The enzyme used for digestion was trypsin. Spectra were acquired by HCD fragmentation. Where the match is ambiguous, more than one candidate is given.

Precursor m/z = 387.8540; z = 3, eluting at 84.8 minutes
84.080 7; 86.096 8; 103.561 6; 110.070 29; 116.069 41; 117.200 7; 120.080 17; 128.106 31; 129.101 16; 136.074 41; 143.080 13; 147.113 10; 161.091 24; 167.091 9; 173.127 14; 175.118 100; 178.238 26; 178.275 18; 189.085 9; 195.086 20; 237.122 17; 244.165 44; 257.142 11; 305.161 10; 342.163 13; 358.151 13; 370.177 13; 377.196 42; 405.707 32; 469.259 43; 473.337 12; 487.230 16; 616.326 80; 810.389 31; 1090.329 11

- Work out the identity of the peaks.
  * 175.118 = y1+
* 469.259 = y3+
* 616.326 = y4+
* 377.196 = y5++
* 810.389 = y6+
* 405.707 = y6++
* 487.230 = y7++
* 189.085 = b2+
* 305.161 = y2-NH3+
* 161.091 = a2+
* 167.091 = int(GH-CO)
* 195.086 = int(GH)
* 358.151 = int(YGH)
* 110.070 = immonium H
* 120.080 = immonium F
* 136.074 = immonium Y

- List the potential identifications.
  STYGHFFFR (very high, 99%)